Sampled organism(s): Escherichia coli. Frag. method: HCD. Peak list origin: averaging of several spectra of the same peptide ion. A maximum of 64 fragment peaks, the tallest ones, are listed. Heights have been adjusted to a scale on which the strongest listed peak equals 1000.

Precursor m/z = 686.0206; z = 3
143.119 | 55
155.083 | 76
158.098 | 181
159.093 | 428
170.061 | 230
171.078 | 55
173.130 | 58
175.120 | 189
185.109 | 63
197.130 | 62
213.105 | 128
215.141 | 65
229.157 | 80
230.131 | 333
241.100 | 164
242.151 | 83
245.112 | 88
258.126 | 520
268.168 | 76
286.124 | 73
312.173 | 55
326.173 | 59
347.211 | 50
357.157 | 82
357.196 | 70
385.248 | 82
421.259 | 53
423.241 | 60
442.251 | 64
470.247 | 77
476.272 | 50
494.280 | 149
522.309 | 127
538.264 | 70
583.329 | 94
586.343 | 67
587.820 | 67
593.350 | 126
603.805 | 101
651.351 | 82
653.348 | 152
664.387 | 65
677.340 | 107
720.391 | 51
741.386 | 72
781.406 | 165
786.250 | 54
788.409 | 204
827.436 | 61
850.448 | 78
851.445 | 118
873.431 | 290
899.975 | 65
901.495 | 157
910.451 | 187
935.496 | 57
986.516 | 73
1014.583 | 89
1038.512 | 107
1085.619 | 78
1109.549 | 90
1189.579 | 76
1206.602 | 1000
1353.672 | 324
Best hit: WAVAFKFPAQEQMTFVR
Confidence in the match: 99%
Mods: none; Elemental formula: C98H142N24O23S; Matched intensity: 55%; Protein's organism: Escherichia coli
Peak annotations: 159.093 Imm-W; 175.120 y1; 230.131 a2; 242.151 internal-AVA; 258.126 b2; 347.211 internal-AFK; 357.196 b3; 421.259 y3; 423.241 internal-FKF; 494.280 internal-AFKF; 522.309 y4; 603.805 y10 2+; 653.348 y5; 677.340 y11 2+; 741.386 y12 2+; 781.406 y6; 899.975 y15 2+; 910.451 y7; 935.496 y16 2+; 1038.512 y8; 1109.549 y9; 1189.579 y10-NH3; 1206.602 y10; 1353.672 y11